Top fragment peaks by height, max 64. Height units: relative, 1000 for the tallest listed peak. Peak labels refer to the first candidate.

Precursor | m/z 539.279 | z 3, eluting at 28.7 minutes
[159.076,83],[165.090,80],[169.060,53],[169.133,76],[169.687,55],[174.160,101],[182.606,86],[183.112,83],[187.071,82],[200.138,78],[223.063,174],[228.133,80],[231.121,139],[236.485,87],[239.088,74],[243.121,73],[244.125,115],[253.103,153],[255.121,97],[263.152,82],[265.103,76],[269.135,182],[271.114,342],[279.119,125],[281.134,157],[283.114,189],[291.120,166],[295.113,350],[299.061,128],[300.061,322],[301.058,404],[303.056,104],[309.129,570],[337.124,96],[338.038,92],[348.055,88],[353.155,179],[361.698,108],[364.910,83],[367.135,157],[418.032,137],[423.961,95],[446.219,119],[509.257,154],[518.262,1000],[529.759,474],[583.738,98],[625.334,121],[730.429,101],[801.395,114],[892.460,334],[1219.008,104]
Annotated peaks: no ion series assigned
Top hit: unassigned
Neutral mass: 1614.815 Da

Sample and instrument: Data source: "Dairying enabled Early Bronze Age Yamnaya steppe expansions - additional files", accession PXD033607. Biological source: Homo sapiens. Dental calculus extracted with a modified single-pot solid-phase-enhanced sample preparation (SP3), trypsin digestion, label-free LC-MS/MS on Q Exactive / Q Exactive HF. Sample details: run type: blank. Protein cleavage by trypsin. Spectra from Q Exactive HF, fragmentation method HCD.